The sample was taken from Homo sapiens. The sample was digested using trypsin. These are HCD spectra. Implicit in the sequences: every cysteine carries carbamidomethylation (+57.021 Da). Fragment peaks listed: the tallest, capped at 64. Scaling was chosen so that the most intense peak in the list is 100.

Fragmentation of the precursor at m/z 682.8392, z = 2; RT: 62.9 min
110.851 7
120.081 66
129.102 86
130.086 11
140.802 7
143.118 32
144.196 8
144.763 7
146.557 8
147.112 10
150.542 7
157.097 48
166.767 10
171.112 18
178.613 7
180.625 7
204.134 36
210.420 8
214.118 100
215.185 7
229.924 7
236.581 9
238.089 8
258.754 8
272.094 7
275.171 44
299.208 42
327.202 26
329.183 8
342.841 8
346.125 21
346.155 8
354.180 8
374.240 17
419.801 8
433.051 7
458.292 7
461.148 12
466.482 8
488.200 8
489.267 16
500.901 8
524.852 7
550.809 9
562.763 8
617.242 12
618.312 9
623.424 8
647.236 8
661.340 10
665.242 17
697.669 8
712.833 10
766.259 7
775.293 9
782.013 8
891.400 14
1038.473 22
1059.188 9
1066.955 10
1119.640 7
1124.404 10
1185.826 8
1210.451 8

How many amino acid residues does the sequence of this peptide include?
13 residues long.

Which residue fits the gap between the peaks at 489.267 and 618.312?
With a residue mass of 129.043, glutamate (E) matches the gap of 129.045.

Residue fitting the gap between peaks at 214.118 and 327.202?
Gap: 113.084 | Match: leucine or isoleucine (L/I) | Residue mass: 113.084

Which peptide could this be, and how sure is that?
(+43.01)-LGIFGDTEDVAGK
Chance of being right: 99%

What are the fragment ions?
120.08 Imm-F
129.10 a_1
130.09 y_1-NH3
143.12 int. GI-CO
147.11 y_1
157.10 b_1
171.11 int. GI
204.13 y_2
214.12 b_2
275.17 y_3
299.21 a_3
327.20 b_3
346.13 int. DTE
374.24 y_4
461.15 int. DTED
489.27 y_5
618.31 y_6
891.40 y_9
1038.47 y_10

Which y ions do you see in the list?
y1, y2, y3, y4, y5, y6, y9 and y10.